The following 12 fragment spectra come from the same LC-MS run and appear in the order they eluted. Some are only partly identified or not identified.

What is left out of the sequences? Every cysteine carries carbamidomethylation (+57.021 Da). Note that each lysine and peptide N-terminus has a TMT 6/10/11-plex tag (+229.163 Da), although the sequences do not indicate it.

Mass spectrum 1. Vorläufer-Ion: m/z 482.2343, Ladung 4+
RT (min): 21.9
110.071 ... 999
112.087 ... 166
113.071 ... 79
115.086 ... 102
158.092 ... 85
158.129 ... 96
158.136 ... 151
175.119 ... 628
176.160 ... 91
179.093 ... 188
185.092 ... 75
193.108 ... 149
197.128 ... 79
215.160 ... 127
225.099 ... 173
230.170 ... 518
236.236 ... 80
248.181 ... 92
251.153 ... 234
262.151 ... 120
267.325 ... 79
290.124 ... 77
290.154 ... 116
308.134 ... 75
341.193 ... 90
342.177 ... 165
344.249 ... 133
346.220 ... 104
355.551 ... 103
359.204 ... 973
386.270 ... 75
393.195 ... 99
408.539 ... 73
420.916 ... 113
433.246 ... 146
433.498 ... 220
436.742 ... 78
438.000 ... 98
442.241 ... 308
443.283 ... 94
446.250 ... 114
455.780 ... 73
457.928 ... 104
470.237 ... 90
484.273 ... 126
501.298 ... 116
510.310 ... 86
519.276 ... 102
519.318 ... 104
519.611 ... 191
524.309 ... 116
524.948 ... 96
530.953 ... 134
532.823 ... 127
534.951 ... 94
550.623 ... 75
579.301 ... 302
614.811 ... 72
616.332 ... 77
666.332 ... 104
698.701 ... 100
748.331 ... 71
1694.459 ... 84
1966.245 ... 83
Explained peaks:
110.071 immonium H
359.204 y3
175.119 y1
230.170 tag ion
442.241 y4-98
579.301 y5-98
251.153 b2(2+)
225.099 int. HS
112.087 immonium R-17
342.177 y3-17
532.823 b5-98(2+)
484.273 b2-17
262.151 y2
501.298 b2
290.154 y5-98(2+)
666.332 y6-98
341.193 y3-18
158.092 y1-17
386.270 b1
185.092 int. PS
Likeliest peptide: RDKS[+79.9663]HSHT[+79.9663]PSR
Est. probability: 0.98
Mods: phosphorylation on S4 and phosphorylation on T8

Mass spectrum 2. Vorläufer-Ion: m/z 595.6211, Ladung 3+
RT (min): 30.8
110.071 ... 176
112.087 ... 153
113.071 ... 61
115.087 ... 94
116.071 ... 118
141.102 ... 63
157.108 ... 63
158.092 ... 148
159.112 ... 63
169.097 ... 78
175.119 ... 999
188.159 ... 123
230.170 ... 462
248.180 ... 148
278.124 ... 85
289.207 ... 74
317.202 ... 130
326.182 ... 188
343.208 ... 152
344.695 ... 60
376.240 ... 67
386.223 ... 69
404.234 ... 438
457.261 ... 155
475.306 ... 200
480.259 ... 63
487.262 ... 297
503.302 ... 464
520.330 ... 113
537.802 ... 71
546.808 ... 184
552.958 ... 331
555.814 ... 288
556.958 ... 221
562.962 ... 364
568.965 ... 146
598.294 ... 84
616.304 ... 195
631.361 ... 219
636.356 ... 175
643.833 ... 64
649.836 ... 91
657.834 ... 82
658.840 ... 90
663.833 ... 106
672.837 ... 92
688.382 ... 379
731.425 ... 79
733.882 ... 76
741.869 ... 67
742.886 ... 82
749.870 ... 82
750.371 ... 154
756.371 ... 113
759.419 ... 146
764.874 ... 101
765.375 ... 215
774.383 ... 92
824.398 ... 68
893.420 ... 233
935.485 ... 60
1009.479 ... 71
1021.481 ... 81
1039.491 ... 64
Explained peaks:
175.119 y1
503.302 b3
230.170 tag ion
404.234 b2
688.382 b5
562.962 precursor-98(3+)
487.262 y5
631.361 b4
475.306 a3
616.304 y6
326.182 y3-17
112.087 immonium R-17
343.208 y3
158.092 y1-17
759.419 b6
317.202 b1
672.837 b12-98(2+)
598.294 y6-18
731.425 a6
169.097 int. PA
289.207 a1
386.223 b2-18
376.240 a2
157.108 y1-18
141.102 int. PA-28
Likeliest peptide: SSVQGASS[+79.9663]REGSPAR
Est. probability: 0.55
Other contenders: SSVQGAS[+79.9663]SREGSPAR (0.40)
The doubt is over which residue is modified.

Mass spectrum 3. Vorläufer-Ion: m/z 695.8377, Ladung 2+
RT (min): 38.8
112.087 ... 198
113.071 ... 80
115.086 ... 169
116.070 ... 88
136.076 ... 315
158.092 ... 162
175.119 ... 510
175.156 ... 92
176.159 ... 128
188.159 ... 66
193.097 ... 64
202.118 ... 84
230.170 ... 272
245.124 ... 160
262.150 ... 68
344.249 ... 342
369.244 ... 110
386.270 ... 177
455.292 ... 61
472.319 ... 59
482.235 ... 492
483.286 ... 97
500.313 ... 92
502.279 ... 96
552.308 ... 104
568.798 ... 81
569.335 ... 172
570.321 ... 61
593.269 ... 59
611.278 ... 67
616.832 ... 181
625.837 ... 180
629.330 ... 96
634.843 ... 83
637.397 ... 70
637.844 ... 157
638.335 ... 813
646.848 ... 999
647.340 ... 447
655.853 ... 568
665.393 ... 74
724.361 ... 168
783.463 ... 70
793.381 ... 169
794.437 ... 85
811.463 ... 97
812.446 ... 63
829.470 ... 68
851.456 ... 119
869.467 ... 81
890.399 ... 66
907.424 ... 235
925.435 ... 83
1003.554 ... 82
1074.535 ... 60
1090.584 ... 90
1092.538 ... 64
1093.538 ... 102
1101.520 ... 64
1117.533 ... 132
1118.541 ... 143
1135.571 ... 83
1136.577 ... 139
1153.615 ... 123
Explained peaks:
646.848 precursor-98(2+)
175.119 y1
482.235 y4
136.076 immonium Y
230.170 tag ion
907.424 y8-98
112.087 immonium R-17
386.270 b1
569.335 b3-98
793.381 y7-98
724.361 y6
158.092 y1-17
245.124 y2-17
483.286 b2-17
811.463 b5-98
500.313 b2
262.150 y2
611.278 y5
593.269 y5-18
472.319 a2
Likeliest peptide: RNS[+79.9663]LEGYSR
Est. probability: 0.99
Mods: phosphorylation on S3

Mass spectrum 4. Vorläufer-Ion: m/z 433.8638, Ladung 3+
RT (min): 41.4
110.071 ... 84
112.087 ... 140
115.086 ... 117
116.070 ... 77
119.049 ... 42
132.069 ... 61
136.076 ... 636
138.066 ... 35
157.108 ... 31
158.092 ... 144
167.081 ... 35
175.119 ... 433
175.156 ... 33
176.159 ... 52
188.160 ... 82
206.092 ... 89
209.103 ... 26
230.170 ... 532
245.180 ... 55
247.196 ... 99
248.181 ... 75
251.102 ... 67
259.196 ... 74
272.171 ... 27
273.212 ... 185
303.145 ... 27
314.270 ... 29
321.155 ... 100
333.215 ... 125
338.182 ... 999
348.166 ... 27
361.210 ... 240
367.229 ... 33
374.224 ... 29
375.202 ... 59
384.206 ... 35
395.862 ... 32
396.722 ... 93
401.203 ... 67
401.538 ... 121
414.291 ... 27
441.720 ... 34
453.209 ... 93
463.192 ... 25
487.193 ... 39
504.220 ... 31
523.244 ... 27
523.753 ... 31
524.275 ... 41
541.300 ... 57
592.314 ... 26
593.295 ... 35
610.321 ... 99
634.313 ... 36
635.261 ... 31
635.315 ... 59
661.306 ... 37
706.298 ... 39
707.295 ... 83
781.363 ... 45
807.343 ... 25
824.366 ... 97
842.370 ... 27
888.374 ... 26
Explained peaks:
338.182 y2
136.076 immonium Y
230.170 tag ion
175.119 y1
361.210 b1
158.092 y1-17
112.087 immonium R-17
333.215 a1
321.155 y2-17
453.209 y3
401.203 precursor-98(3+)
375.202 b4-98(2+)
524.275 b2
593.295 b3-98
157.108 y1-18
Likeliest peptide: MYS[+79.9663]RDYR
Est. probability: 0.99
Mods: phosphorylation on S3

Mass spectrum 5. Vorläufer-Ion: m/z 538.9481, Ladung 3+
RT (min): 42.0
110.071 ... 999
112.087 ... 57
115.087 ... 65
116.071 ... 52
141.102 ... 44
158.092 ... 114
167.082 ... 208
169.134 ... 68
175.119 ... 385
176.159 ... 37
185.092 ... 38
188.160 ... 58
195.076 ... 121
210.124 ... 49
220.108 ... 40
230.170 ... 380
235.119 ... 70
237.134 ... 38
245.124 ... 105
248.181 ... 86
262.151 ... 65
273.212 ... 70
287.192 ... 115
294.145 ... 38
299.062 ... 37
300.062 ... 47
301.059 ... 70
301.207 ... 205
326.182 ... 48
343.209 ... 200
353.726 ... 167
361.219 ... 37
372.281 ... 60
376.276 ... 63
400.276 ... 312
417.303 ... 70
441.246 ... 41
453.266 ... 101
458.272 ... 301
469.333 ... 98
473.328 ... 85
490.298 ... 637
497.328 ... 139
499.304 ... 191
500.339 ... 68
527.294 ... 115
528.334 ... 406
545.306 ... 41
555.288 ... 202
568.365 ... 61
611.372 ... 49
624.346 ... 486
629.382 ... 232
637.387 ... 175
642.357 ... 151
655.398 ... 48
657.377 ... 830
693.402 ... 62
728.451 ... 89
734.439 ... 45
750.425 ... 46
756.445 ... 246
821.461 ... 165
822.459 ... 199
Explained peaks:
110.071 immonium H
657.377 b4
624.346 y6-98
528.334 b3
175.119 y1
230.170 tag ion
400.276 b2
458.272 y4
756.445 b5
629.382 a4
301.207 b1
343.209 y3-18
527.294 y5-98
158.092 y1-17
245.124 y2-17
728.451 a5
235.119 int. HP
273.212 a1
500.339 a3
262.151 y2
372.281 a2
112.087 immonium R-17
441.246 y4-17
237.134 int. VH
361.219 y3
Likeliest peptide: AVQEVHPS[+79.9663]PVSR
Est. probability: 0.90
Mods: phosphorylation on S8

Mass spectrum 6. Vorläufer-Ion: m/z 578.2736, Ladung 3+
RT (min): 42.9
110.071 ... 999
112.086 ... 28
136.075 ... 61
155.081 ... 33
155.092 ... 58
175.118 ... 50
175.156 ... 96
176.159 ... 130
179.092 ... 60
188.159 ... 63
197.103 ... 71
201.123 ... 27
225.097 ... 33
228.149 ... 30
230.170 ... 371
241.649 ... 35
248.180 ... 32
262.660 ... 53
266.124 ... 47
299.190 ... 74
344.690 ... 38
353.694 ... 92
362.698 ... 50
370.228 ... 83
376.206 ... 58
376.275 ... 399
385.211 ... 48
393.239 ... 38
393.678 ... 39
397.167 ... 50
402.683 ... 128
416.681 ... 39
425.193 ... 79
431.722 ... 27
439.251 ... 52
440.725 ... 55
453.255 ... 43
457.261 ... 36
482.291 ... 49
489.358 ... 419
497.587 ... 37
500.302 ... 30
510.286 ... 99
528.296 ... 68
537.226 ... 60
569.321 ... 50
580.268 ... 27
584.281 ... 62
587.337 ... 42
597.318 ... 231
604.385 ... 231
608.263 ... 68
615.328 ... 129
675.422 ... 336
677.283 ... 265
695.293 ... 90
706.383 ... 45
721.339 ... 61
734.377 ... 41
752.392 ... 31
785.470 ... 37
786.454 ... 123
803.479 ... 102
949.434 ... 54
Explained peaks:
110.071 immonium H
489.358 y2
376.275 y1
230.170 tag ion
675.422 y4
604.385 y3
786.454 y5-17
803.479 y5
695.293 b5-98
370.228 b2-98
528.296 b4-98
608.263 b4-18
537.226 b3-18
397.167 b1
266.124 int. HQ
416.681 b6-98(2+)
393.239 y5-18(2+)
785.470 y5-18
457.261 b3-98
Likeliest peptide: S[+79.9663]ASAS[+79.9663]HQADIK
Est. probability: 0.95
Other contenders: S[+79.9663]AS[+79.9663]ASHQADIK (0.05)
The doubt is over which residue is modified.
Mods: phosphorylation on S1 and phosphorylation on S5

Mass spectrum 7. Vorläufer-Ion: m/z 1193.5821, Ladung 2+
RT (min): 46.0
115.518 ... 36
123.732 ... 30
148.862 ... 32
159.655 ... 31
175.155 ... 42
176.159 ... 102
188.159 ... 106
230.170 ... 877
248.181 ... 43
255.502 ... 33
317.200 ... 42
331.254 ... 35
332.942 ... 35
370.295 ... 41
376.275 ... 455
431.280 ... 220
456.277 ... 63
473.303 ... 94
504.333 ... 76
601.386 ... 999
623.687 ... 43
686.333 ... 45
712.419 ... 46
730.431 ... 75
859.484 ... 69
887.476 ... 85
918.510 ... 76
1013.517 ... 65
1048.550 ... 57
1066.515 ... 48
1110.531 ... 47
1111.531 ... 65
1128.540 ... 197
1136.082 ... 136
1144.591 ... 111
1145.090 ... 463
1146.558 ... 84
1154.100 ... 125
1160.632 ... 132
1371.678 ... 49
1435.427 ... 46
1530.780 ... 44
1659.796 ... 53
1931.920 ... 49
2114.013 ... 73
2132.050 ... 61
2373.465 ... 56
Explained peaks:
601.386 y3
230.170 tag ion
376.275 y1
1128.540 b9-98
1160.632 y8
1144.591 precursor-98(2+)
473.303 b2
887.476 b6
504.333 y2
918.510 y6
730.431 y4
859.484 a6
1013.517 b8-98
456.277 b2-17
712.419 y4-18
317.200 b1
Likeliest peptide: SRPTSEGS[+79.9663]DIESTEPQK
Est. probability: 0.95
Mods: phosphorylation on S8

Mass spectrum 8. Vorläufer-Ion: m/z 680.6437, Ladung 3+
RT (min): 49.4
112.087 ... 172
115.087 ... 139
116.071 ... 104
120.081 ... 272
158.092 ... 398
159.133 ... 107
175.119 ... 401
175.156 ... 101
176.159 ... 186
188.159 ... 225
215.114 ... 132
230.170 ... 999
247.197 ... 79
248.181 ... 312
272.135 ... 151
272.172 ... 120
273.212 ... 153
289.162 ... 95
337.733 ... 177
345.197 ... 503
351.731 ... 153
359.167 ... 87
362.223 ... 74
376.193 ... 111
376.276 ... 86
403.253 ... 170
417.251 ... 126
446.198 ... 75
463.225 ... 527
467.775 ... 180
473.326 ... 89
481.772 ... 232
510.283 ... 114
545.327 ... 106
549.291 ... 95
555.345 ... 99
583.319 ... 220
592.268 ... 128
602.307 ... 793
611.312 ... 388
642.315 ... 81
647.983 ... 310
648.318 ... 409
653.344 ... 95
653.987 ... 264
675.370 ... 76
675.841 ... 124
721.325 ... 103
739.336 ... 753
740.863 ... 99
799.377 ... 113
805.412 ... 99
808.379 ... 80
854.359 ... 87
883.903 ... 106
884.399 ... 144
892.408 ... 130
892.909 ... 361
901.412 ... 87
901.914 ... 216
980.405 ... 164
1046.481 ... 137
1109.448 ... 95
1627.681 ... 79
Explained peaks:
230.170 tag ion
602.307 b7-98(2+)
739.336 y7
463.225 y5
345.197 b1
648.318 precursor-98(3+) isotope
175.119 y1
158.092 y1-17
647.983 precursor-98(3+)
120.081 immonium F
481.772 b4(2+)
112.087 immonium R-17
980.405 y10-98
351.731 b2(2+)
272.135 y3-17
215.114 y2-17
592.268 y6
417.251 b3(2+)
675.841 b8-98(2+)
510.283 b5(2+)
799.377 y13-98(2+)
376.193 y4
721.325 y7-18
289.162 y3
1109.448 y11-98
359.167 y4-17
854.359 y8
675.370 int. KMEG
446.198 y5-17
Likeliest peptide: DKMEGS[+79.9663]DFESSGGR
Est. probability: 0.99
Mods: phosphorylation on S6

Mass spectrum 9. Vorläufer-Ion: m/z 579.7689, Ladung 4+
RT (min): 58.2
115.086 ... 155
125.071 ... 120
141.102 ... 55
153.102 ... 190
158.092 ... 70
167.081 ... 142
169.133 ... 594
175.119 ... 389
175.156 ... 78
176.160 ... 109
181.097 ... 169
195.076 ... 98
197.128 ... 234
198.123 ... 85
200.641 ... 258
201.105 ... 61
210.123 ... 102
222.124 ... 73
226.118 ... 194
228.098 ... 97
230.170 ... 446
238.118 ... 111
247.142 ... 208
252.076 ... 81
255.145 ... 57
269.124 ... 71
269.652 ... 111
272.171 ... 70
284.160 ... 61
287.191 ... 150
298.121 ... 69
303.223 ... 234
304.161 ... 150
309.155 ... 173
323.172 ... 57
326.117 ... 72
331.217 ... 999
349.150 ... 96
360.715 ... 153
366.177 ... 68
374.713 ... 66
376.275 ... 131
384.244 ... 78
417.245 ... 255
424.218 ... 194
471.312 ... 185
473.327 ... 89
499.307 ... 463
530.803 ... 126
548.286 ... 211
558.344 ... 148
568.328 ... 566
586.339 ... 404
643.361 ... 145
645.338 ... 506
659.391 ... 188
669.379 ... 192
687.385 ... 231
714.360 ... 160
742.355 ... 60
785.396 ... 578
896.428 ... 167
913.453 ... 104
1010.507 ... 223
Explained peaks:
331.217 b1
169.133 int. PV-28
785.396 y7-98
568.328 b4-18
645.338 y5
499.307 b3
230.170 tag ion
586.339 b4
175.119 y1
417.245 y3
303.223 a1
197.128 int. PV
687.385 b5
1010.507 y9-98
548.286 y4
226.118 int. PQ
669.379 b5-18
659.391 a5
471.312 a3
714.360 y6-98
304.161 y2
558.344 a4
913.453 y8-98
198.123 int. PQ-28
158.092 y1-17
284.160 int. PVS
323.172 y5(2+)
Likeliest peptide: TPASTPVSGT[+79.9663]PQAS[+79.9663]PMIER
Est. probability: 0.65
Other contenders: TPASTPVS[+79.9663]GTPQAS[+79.9663]PMIER (0.30)
The doubt is over which residue is modified.

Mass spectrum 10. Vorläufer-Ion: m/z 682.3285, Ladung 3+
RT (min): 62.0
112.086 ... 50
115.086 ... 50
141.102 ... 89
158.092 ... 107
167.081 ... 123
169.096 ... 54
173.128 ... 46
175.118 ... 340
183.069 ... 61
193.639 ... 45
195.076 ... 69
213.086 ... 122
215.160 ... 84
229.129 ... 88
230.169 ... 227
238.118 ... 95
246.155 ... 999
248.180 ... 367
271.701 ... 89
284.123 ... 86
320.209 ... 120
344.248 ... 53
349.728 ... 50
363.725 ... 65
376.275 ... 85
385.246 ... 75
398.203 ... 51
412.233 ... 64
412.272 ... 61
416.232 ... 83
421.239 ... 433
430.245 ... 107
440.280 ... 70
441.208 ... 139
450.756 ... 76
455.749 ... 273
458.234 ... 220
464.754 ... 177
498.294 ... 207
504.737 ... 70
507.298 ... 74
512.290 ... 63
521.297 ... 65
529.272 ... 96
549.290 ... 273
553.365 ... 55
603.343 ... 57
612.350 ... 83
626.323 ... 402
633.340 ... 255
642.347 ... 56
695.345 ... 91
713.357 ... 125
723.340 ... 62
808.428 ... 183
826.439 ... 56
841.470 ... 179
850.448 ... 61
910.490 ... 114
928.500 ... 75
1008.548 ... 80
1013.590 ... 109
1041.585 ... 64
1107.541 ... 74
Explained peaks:
246.155 y2
421.239 b6-98(2+)
626.323 y6
175.118 y1
230.169 tag ion
458.234 y4
808.428 y8-98
841.470 b6-98
464.754 b7-98(2+)
441.208 y4-17
213.086 int. PD
320.209 b4-98(2+)
158.092 y1-17
529.272 y5
695.345 y7-98
141.102 int. PA-28
229.129 y2-17
284.123 int. APD
1008.548 y10-98
928.500 b7-98
440.280 b2-17
504.737 b7-18(2+)
521.297 b8-98(2+)
363.725 b5-98(2+)
1041.585 b8-98
553.365 b3-17
169.096 int. PA
112.086 immonium R-17
193.639 b1(2+)
Likeliest peptide: RALS[+79.9663]SDSILS[+79.9663]PAPDAR
Est. probability: 0.90
Other contenders: RALSS[+79.9663]DSILS[+79.9663]PAPDAR (0.05)
The doubt is over which residue is modified.
Mods: phosphorylation on S4 and phosphorylation on S10

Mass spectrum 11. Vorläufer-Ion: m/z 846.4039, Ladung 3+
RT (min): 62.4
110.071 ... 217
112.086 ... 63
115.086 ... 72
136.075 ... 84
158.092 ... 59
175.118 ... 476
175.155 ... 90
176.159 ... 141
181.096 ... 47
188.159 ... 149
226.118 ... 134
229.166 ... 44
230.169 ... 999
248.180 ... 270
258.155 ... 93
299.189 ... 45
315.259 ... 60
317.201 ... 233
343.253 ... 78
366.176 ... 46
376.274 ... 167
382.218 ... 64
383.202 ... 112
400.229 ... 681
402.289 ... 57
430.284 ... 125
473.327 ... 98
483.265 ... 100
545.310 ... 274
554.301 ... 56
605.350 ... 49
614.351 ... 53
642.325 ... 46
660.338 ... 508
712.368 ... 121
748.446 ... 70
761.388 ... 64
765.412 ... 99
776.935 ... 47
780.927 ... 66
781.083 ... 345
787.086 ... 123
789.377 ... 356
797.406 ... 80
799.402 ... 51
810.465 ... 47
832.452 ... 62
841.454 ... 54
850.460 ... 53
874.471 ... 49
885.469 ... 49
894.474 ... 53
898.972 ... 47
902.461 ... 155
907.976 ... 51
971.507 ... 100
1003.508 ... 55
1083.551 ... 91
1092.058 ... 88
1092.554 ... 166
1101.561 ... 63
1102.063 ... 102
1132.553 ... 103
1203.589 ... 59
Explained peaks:
230.169 tag ion
400.229 y3
660.338 b4
175.118 y1
789.377 b5
545.310 b3
317.201 b1
902.461 b6
226.118 int. PQ
430.284 b2
712.368 y7-98
383.202 y3-17
1132.553 b8
483.265 y4-98
780.927 b10(2+)
382.218 y3-18
761.388 a5
112.086 immonium R-17
158.092 y1-17
1203.589 b9
402.289 a2
554.301 y5-98
1003.508 b7
894.474 b13-98(2+)
874.471 a6
642.325 b4-18
Likeliest peptide: SIDDEITEAKS[+79.9663]GTAT[+79.9663]PQR
Est. probability: 0.90
Other contenders: SIDDEITEAKSGT[+79.9663]AT[+79.9663]PQR (0.05)
The doubt is over which residue is modified.
Mods: phosphorylation on S11 and phosphorylation on T15

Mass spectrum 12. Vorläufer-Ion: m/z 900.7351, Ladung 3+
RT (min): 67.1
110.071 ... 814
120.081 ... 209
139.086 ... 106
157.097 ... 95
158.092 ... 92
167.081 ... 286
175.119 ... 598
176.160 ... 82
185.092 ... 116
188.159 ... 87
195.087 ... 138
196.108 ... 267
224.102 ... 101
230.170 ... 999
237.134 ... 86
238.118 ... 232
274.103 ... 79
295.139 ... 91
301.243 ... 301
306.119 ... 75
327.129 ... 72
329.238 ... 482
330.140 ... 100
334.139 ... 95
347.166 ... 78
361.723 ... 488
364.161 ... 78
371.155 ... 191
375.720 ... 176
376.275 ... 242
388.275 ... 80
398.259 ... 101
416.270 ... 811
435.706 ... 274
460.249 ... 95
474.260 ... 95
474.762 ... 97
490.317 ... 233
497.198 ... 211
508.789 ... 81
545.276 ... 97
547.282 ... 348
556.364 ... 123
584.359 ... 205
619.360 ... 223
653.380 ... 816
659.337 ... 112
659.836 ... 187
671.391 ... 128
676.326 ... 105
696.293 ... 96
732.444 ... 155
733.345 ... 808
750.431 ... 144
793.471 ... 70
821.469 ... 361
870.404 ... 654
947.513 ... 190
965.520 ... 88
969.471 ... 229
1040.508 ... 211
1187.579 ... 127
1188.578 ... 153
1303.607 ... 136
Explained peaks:
230.170 tag ion
653.380 b5-98
110.071 immonium H
416.270 b2
733.345 y7
870.404 y8
175.119 y1
329.238 b1
821.469 b7-98
547.282 y5
301.243 a1
167.081 int. SP-18
435.706 y8(2+)
969.471 y9
1040.508 y10
120.081 immonium F
584.359 b4
1188.578 y11 isotope
750.431 b6-98
195.087 int. HG
1187.579 y11
556.364 a4
185.092 int. SP
676.326 y6
398.259 b2-18
330.140 y3-17
460.249 y4
334.139 int. ADF
157.097 int. SP-28
158.092 y1-17
965.520 b9-98
237.134 int. VH
388.275 a2
274.103 int. GES
347.166 y3
Likeliest peptide: VSPAS[+79.9663]PAGSPS[+79.9663]ADFAVHGESLGDR
Est. probability: 0.55
Other contenders: VSPAS[+79.9663]PAGS[+79.9663]PSADFAVHGESLGDR (0.25); VSPASPAGS[+79.9663]PS[+79.9663]ADFAVHGESLGDR (0.20)
The doubt is over which residue is modified.

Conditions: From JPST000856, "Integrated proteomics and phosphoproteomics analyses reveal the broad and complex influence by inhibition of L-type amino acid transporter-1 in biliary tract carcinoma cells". The sample was sourced from Homo sapiens. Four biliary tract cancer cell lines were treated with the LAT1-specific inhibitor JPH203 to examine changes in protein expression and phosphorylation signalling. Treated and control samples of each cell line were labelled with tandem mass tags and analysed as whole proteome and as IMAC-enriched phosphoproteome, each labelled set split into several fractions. Conditions of this sample: strain: KKU-213; material: biliary tract cancer cells; extract: IMAC phosphopeptide enrichment. Digestion of the proteins employed trypsin. The measurements were made on Q Exactive.